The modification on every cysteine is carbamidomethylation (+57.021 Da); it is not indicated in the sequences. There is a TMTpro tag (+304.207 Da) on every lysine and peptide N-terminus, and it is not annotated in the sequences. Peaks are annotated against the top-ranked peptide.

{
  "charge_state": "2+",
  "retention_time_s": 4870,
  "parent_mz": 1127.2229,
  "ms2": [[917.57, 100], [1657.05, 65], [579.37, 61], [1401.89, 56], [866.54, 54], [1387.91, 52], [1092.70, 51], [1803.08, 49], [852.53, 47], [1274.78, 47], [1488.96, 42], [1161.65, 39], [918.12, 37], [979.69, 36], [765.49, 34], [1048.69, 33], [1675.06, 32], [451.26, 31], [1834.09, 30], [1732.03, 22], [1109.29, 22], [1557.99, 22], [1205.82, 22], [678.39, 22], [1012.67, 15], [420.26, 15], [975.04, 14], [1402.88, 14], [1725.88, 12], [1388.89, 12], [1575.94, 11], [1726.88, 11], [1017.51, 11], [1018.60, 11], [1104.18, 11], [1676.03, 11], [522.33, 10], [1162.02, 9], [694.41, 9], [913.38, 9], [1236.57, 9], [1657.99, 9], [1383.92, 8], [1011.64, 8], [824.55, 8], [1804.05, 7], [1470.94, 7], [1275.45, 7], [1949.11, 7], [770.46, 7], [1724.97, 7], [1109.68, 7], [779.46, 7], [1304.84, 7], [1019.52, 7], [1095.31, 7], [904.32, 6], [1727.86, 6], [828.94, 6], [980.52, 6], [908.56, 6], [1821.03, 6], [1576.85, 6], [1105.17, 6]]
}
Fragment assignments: 451.26 = y1 | 522.33 = y2 | 579.37 = y3 | 678.39 = y4 | 765.49 = y5 | 866.54 = y6 | 979.69 = y7 | 1092.70 = y8 | 1205.82 = y9 | 1304.84 = y10 | 1401.89 = y11 | 1834.09 = y12 | 917.57 = y12++ | 420.26 = b1 | 852.53 = b2 | 1048.69 = b4 | 1161.65 = b5 | 1274.78 = b6 | 1387.91 = b7 | 694.41 = b7++ | 1488.96 = b8 | 1575.94 = b9 | 1675.06 = b10 | 1732.03 = b11 | 1803.08 = b12 | 1383.92 = y11-H2O | 908.56 = y12-H2O++ | 1470.94 = b8-H2O | 1557.99 = b9-H2O | 1657.05 = b10-H2O | 824.55 = a2 | 980.52 = y7 M+1 | 1388.89 = b7 M+1 | 1402.88 = y11 M+1 | 1576.85 = b9 M+1 | 1676.03 = b10 M+1 | 1804.05 = b12 M+1
Candidate sequences: {"DKPVILLTSVGAK": 0.99}
Monoisotopic mass: 2252.4289 Da | Error: +1.0 ppm | Share of listed intensity explained: 80% | Bonds covered: 12 of 12 | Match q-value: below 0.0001 | From protein: AclJ (KY5_0451, A0A291Q168) | Taxon: Streptomyces formicae

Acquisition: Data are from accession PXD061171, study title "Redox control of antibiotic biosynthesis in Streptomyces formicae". Organism of origin: Streptomyces formicae. Recorded for this sample: material: whole-cell biomass; medium: SFM agar; time: 5 days growth. Protein digestion was performed with trypsin. MS2 spectra: CID, acquired on Orbitrap Eclipse. Fragment m/z values are accurate only to about 0.5.